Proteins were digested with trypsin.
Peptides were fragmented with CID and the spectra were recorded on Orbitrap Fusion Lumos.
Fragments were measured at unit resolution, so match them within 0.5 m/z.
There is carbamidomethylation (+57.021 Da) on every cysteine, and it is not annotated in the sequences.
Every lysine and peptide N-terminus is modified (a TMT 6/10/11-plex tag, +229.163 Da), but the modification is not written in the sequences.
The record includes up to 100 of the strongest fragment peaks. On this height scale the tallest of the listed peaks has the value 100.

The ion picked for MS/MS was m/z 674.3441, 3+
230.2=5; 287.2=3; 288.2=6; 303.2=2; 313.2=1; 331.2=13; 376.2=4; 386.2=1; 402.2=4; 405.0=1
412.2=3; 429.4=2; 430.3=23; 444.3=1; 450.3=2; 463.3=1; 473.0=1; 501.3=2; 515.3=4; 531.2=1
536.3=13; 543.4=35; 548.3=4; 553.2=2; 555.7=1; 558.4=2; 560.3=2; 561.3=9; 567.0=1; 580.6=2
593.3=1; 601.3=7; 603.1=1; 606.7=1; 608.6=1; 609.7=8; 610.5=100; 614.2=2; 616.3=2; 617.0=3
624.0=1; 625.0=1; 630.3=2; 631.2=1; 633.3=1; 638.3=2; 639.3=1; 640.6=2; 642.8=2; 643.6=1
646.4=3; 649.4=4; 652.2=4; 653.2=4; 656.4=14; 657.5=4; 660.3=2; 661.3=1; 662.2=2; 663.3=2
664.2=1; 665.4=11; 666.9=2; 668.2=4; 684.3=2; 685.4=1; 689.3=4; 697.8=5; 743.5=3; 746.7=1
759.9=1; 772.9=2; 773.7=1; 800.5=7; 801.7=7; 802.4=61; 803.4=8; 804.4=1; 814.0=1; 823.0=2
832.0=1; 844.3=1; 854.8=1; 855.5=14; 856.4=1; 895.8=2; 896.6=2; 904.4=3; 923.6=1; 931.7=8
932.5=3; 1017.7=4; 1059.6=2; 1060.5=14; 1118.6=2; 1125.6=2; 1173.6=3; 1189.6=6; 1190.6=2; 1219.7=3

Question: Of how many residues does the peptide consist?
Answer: The peptide is 13 residues long.

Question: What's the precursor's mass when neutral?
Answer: 2020.010 Da, calculated as (m/z − 1.00728) × 3.

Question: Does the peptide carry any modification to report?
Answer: No reportable modification.

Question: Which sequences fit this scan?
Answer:
- EGSWIPPESCLCK, probability 0.99

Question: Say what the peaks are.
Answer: 376.2: y1; 536.3: y2; 649.4: y3; 1219.7: y8; 610.5: y8^2+; 689.3: b4; 802.4: b5; 743.5: b11^2+; 331.2: a1

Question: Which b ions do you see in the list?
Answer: b4, b5 and b11.